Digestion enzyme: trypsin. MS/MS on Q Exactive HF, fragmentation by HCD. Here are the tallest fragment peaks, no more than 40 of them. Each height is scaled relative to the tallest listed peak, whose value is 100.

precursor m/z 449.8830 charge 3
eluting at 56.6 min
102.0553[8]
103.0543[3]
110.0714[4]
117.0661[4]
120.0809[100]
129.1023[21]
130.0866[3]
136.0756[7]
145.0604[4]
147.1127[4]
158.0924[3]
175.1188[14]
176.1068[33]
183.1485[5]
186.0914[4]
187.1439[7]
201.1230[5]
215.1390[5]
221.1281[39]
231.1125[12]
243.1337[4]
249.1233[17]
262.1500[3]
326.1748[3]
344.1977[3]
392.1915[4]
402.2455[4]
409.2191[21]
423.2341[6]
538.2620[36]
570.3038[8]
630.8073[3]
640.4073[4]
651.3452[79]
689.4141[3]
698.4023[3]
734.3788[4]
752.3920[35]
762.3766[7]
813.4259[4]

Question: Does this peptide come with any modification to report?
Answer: Modifications to report: none.

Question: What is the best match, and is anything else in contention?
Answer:
1. SGENFDKFFTR: firm, 99%

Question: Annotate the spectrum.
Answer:
175.12  y1
423.23  y3
570.30  y4
698.40  y5
813.43  y6
630.81  y10++
145.06  b2
158.09  y1-NH3
117.07  a2
102.06  imm. E
120.08  imm. F

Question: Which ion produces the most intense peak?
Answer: The identity of the m/z 120.0809 peak is imm. F: the immonium ion of phenylalanine.